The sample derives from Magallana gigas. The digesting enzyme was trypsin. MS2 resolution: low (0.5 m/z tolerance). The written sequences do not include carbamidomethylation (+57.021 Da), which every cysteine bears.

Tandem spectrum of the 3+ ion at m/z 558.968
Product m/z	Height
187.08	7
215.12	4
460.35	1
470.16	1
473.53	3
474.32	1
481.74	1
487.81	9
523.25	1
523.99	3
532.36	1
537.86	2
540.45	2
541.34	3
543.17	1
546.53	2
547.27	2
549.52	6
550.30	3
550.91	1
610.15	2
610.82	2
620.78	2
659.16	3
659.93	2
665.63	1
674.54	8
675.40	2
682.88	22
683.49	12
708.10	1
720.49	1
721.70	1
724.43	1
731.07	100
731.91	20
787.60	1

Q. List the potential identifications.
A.
- TIIQEQDKGLDSLSK	0.99

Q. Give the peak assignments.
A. 187.08 = a2 | 215.12 = b2 | 487.81 = y13³⁺ | 549.52 = y5 | 610.15 = y11²⁺ | 674.54 = y12²⁺ | 731.07 = y13²⁺

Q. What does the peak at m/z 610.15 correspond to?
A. You are looking at y11²⁺ at m/z 610.15, which corresponds to the last 11 residues (EQDKGLDSLSK), charge 2+.

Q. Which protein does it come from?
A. Syntaxin-8 (A0A8W8I630), residues 145 to 159 (other genes whose proteins hold it: 4).